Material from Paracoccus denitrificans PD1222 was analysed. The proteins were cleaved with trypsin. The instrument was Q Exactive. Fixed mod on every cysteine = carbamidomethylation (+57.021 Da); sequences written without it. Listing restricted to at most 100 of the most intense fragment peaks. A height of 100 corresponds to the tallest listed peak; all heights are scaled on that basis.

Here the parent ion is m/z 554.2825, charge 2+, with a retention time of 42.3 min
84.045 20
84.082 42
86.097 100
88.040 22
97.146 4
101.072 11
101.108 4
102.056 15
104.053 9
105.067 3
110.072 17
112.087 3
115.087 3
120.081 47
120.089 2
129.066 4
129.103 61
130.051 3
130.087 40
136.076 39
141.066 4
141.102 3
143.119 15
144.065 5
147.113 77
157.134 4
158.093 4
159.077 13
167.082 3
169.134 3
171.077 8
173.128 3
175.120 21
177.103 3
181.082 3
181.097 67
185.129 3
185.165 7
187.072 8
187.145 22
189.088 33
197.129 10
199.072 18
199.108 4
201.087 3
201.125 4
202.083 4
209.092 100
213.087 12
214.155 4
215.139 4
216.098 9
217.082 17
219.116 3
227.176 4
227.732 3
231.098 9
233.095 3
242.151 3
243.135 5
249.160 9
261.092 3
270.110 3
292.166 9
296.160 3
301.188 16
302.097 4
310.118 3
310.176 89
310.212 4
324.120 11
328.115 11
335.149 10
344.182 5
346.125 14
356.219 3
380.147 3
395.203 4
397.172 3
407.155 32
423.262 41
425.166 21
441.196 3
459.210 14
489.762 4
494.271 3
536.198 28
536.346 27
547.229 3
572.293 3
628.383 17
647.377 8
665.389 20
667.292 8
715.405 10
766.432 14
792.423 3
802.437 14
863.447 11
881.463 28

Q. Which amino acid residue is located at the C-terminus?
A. Lysine [K].

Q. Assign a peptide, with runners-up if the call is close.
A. EPDTEILYK (very strong)

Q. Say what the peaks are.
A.
y1: 147.113
y2: 310.176
y3: 423.262
y4: 536.346
y5: 665.389
y6: 766.432
y7: 881.463
y8 2+: 489.762
y1-H2O: 129.103
y1-NH3: 130.087
y2-H2O: 292.166
y5-H2O: 647.377
y7-H2O: 863.447
b2-H2O: 209.092
b3-H2O: 324.120
b4-H2O: 425.166
b6-H2O: 667.292
a1: 102.056
a2: 199.108
internal DT-CO: 189.088
internal DT-H2O: 199.072
internal PD: 213.087
internal EI-CO: 215.139
internal DT: 217.082
internal IL: 227.176
internal TE: 231.098
internal EI: 243.135
internal DTE-H2O: 328.115
internal TEI: 344.182
internal DTE: 346.125
internal EIL: 356.219
internal DTEI: 459.210
immonium E-H2O: 84.045
immonium K-NH3: 84.082
immonium L/I: 86.097
immonium D: 88.040
immonium K: 101.108
immonium Y: 136.076